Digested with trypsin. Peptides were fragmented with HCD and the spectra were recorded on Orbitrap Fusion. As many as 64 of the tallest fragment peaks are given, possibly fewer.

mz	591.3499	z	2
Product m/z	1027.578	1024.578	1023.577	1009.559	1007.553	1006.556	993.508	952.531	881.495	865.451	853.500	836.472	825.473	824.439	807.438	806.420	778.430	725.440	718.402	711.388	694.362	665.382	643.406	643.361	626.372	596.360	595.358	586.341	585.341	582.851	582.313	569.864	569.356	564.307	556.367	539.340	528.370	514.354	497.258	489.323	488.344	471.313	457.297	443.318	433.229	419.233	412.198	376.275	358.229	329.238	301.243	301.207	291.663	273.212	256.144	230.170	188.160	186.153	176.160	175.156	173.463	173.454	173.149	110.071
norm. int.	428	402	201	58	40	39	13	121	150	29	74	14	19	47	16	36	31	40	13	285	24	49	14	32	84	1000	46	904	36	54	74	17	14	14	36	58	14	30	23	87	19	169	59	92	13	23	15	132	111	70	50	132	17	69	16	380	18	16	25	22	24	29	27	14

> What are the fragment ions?
ion	m/z
y1+ +K[+229.1629]	376.275
y2+ +Y	539.340
y3+ +G	596.360
y4+ +N[+0.9840]	711.388
y6+ +GL	881.495
b1+ +[+229.1629]-A	301.207
b2+ +G	358.229
b3+ +L	471.313
b4+ +N[+0.9840]	586.341
b5+ +G	643.361
b6+ +Y	806.420
y4-NH3+	694.362
y5-NH3+	807.438
a1+	273.212
a3+	443.318
a6+	778.430
cleaved tag	230.170

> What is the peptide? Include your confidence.
[+229.1629]-AGLN[+0.9840]GYK[+229.1629] 99%

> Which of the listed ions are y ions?
y1, y2, y3, y4 and y6.

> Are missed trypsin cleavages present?
None.

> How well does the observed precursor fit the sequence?
Calculated m/z: 591.3502; error: -0.4 ppm.

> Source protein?
Sperm acrosome-associated protein 5 (SPACA5, Q96QH8), residues 36 to 42.